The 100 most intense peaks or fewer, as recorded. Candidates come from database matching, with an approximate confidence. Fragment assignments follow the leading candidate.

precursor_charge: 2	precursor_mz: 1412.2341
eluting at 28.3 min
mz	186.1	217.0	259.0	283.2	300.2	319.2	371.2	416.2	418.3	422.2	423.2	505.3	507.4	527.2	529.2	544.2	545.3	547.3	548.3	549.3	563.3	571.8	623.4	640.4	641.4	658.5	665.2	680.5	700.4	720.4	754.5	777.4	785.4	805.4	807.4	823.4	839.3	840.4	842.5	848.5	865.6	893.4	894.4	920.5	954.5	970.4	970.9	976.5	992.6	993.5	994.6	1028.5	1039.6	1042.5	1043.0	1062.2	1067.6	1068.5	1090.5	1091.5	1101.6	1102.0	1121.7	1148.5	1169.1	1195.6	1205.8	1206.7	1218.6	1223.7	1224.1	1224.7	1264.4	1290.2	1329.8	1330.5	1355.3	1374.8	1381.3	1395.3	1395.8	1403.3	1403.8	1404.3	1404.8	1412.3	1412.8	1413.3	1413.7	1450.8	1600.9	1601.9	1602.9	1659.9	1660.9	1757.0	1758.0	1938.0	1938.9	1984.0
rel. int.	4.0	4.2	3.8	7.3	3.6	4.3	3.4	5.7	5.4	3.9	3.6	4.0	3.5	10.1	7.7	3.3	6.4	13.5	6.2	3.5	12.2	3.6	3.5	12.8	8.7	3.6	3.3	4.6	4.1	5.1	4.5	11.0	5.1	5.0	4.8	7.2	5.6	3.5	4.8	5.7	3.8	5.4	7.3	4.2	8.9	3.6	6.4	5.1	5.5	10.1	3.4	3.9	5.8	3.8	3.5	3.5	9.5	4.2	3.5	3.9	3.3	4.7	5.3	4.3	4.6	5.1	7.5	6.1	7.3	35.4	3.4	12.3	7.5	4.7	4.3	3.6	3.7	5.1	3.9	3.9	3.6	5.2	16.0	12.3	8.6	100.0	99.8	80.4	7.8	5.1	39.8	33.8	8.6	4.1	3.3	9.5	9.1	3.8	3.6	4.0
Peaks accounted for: 319.2 is y3; 418.3 is y4; 505.3 is y5; 720.4 is y8; 777.4 is y9; 848.5 is y10; 976.5 is y12; 1218.6 is y14; 1374.8 is y16; 1600.9 is y18; 1757.0 is y20; 1290.2 is y28 2+; 416.2 is b4; 544.2 is b5; 641.4 is b6; 754.5 is b7; 954.5 is b9; 1067.6 is b10; 1223.7 is b12; 545.3 is y6-NH3; 527.2 is b5-NH3; 823.4 is b8-H2O; 1205.8 is b12-H2O; 217.0 is a2; 1039.6 is a10; 1403.3 is prec-H2O 2+; 1068.5 is b10 isotope; 1601.9 is y18 isotope; 1758.0 is y20 isotope
Top hit: DENGKPLSIIGVPEGVNQGAAGGTGSVTAK [99%]
Modified residues: none; Formula: C119H199N35O44; Mass error: +4.5 ppm; Explained intensity: 30%; Backbone bonds with an ion: 17 of 29; From protein: LTD domain-containing protein (Nmar_0616, A9A383); Protein positions: 536-565; Protein's organism: Nitrosopumilus maritimus; Stretches of unproven order: D1-E2, N3-G4, S8-I9, G11-V12, P13-E14, G15-V16, N17-Q18, G19-A20, G23-G25, T28-K30

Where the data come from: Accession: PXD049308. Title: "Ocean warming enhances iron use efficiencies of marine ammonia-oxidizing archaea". In terms of species, the sample is from Nitrosopumilus maritimus SCM1. Sample conditions: strain: SCM1; material: whole cells; medium: trace metal clean medium with 1 mM ammonia. Protease for the digest: trypsin. MS/MS acquired on Orbitrap Fusion. Fragments were measured at unit resolution, so match them within 0.5 m/z.